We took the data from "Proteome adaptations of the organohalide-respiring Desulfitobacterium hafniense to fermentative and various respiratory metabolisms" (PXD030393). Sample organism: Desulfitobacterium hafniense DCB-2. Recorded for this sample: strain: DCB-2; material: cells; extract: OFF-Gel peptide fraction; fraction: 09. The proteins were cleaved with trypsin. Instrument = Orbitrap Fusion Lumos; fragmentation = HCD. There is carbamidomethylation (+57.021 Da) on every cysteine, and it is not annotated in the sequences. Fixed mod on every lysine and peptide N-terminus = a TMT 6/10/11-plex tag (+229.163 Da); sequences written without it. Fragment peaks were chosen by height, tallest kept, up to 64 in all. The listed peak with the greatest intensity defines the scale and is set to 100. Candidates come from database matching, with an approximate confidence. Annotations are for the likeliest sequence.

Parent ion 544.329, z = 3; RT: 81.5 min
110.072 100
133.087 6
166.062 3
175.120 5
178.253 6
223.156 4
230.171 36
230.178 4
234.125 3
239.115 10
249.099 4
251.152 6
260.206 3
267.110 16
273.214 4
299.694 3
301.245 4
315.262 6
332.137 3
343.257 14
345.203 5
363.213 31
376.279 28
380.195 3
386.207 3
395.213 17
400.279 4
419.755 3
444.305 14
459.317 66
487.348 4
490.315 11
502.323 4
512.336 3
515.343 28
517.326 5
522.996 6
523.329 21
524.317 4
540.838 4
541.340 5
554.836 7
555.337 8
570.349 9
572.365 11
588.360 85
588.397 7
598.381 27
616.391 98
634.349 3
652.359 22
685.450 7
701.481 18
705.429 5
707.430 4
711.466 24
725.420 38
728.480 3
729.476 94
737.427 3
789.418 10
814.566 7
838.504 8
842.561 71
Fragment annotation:
110.07,imm. H
616.39,b4
729.48,b5
588.36,y3-CH4SO
842.56,b6
459.32,y2-CH4SO
725.42,y4-CH4SO
230.17,cleaved tag
363.21,y4-CH4SO++
515.34,b3
376.28,y1
598.38,b4-H2O
711.47,b5-H2O
652.36,y3
701.48,a5
395.21,y4++
267.11,int(HE)
343.26,b1
444.31,b2
490.32,b7++
789.42,y4
239.12,int(HE-CO)
555.34,b8++ iso1
838.50,y5-CH4SO
814.57,a6
588.40,a4
554.84,b8++
251.15,int(LH)
523.00,p-CH4SO+++
315.26,a1
249.10,int(HE-H2O)
223.16,int(LH-CO)
487.35,a3
380.20,int(LHE)
634.35,y3-H2O
386.21,y4-H2O++
Candidate: LTATLLHEM[+15.9949]K
Match confidence: confident
Mods: oxidation on M9
Elemental formula: C67[13C]8H129N15[15N]2O20S
Monoisotopic mass: 1629.9530 Da
Protein's organism: Desulfitobacterium hafniense
Measured neutral mass: 1629.965 Da
Order not shown by the fragments: none